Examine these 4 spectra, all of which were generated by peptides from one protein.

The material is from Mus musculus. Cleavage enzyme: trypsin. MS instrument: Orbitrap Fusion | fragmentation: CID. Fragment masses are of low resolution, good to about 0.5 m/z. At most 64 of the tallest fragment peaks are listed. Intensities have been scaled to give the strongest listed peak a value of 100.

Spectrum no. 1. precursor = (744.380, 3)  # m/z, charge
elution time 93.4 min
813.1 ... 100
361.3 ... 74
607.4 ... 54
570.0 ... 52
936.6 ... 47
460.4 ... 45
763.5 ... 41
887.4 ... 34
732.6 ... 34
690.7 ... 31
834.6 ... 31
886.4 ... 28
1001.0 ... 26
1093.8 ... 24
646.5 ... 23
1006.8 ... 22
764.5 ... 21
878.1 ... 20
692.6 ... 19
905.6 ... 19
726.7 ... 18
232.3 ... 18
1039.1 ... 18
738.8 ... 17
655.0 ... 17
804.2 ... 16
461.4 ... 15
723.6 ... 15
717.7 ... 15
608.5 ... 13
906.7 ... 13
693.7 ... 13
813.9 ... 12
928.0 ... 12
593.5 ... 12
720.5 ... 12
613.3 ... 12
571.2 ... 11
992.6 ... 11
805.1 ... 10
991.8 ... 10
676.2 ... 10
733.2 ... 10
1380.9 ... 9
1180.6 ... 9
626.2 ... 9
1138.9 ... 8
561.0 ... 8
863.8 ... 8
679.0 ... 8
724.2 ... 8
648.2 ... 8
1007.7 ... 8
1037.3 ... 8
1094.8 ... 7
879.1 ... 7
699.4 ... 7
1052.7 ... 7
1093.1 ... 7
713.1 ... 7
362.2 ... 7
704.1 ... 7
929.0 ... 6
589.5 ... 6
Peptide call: [TMT6plex]-YTVVAGGNM[Oxidation]STANLFVEGR 99%
Peaks accounted for: y2 at 232.3 | y3 at 361.3 | y3 M+1 at 362.2 | y4 at 460.4 | y4 M+1 at 461.4 | b9-H2O++ at 561.0 | b9++ at 570.0 | y5-H2O at 589.5 | b3 at 593.5 | y5 at 607.4 | y5 M+1 at 608.5 | b11-H2O++ at 655.0 | b12-H2O++ at 690.7 | b4 at 692.6 | b12++ at 699.4 | y6 at 720.5 | p-H2O+++ at 738.8 | b5 at 763.5 | b5 M+1 at 764.5 | b14-H2O++ at 804.2 | b14++ at 813.1 | y7 at 834.6 | y8 at 905.6 | y8 M+1 at 906.7 | b8 or b17-H2O++ at 991.8 | b17++ at 1001.0 | y9 at 1006.8 | y9 M+1 at 1007.7 | y10 at 1093.8 | y10 M+1 at 1094.8

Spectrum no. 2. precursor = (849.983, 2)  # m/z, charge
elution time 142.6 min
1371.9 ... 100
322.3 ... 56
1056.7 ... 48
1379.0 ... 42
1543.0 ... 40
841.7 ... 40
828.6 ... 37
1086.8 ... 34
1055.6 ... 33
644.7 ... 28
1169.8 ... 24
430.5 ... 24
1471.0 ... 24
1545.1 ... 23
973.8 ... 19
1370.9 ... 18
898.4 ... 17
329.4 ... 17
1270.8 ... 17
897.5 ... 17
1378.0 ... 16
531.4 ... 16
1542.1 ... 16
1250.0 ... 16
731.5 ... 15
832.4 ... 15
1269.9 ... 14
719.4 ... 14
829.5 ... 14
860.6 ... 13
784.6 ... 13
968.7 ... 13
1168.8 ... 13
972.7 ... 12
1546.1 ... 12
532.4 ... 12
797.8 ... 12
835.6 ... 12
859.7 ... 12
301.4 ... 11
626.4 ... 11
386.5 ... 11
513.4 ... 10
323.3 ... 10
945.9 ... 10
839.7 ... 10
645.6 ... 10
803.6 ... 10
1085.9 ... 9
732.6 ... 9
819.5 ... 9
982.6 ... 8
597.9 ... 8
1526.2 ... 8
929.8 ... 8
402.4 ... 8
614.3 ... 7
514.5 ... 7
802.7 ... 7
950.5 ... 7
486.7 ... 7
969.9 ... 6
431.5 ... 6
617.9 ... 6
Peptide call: [TMT6plex]-VTTISAGLIYEFR 99%
Peaks accounted for: a1 at 301.4 | y2 at 322.3 | b1 at 329.4 | a2 at 402.4 | b2 at 430.5 | b2 M+1 at 431.5 | b3-H2O at 513.4 | b3 at 531.4 | y4 at 614.3 | b4-H2O at 626.4 | b4 at 644.7 | b4 M+1 at 645.6 | b5 at 731.5 | b5 M+1 at 732.6 | b6-H2O at 784.6 | b6 at 802.7 | b7 at 859.7 | y7 at 897.5 | y8-H2O at 950.5 | y8 at 968.7 | y8 M+1 at 969.9 | b8 at 972.7 | y9 at 1055.6 | b9 at 1085.9 | y10 at 1168.8 | y11 at 1269.9 | y12 at 1370.9 | b11 at 1378.0

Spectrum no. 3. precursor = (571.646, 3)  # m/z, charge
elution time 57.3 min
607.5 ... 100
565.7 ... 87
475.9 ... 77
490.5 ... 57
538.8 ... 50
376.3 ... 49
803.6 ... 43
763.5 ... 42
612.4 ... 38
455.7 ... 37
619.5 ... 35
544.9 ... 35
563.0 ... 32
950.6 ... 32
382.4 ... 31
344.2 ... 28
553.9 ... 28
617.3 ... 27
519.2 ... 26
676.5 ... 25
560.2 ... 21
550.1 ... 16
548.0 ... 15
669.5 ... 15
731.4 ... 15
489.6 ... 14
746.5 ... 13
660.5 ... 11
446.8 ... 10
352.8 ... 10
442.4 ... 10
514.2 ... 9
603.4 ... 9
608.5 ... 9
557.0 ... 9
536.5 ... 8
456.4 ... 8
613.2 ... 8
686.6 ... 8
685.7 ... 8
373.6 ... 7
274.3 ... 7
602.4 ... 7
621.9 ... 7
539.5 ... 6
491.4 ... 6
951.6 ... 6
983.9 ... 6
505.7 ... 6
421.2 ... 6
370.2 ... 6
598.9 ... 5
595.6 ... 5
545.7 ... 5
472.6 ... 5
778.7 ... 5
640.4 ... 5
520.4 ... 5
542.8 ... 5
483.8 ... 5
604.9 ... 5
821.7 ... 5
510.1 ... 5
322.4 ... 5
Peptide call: [TMT6plex]-TYIPVM[Oxidation]SGENK[TMT6plex] 99%
Peaks accounted for: b4++ at 352.8 | y1 at 376.3 | y5++ at 382.4 | y6++ at 455.7 | b6++ at 475.9 | y2 at 490.5 | y2 M+1 at 491.4 | b7++ at 519.2 | b8-H2O++ at 538.8 | b8++ at 548.0 | y8++ at 553.9 | p-H2O+++ at 565.7 | y3-NH3 at 602.4 | b9-H2O++ at 603.4 | b3 at 607.5 | b3 M+1 at 608.5 | b9++ at 612.4 | y3 at 619.5 | b10-H2O++ at 660.5 | b10++ at 669.5 | y4 at 676.5 | b4-H2O at 686.6 | y5 at 763.5 | b5 at 803.6 | b6 at 950.6 | b6 M+1 at 951.6

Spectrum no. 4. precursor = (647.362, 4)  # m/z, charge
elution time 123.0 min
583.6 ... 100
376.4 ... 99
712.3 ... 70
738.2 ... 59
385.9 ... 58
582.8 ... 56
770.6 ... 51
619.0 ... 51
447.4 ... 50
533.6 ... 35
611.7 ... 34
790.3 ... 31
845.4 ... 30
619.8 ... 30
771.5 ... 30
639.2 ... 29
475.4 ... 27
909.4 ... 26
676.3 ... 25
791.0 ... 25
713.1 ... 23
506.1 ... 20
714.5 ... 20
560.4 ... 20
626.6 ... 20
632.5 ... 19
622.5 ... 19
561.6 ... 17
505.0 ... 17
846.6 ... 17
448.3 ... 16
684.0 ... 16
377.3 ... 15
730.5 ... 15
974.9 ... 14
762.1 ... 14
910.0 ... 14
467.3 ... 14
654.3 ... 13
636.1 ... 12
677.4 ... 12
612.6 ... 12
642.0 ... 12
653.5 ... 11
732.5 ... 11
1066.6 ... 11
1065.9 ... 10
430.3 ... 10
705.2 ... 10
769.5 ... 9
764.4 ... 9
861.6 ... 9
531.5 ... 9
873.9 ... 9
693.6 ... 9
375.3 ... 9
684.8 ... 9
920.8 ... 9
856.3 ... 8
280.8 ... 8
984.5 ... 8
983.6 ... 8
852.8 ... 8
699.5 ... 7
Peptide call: [TMT6plex]-VAAENMYGVGEPVQAAPIIAK[TMT6plex] 99%
Peaks accounted for: y3++ at 280.8 | y1 at 376.4 | y1 M+1 at 377.3 | y5++ at 385.9 | y2-NH3 at 430.3 | y2 at 447.4 | y2 M+1 at 448.3 | y3 at 560.4 | b10++ at 611.7 | y10++ at 619.0 | y12++ at 712.3 | b5 at 714.5 | y5 at 770.6 | y5 M+1 at 771.5 | y14++ at 790.3 | b6 at 845.4 | b6 M+1 at 846.6

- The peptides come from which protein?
  Titin (Ttn, A2ASS6).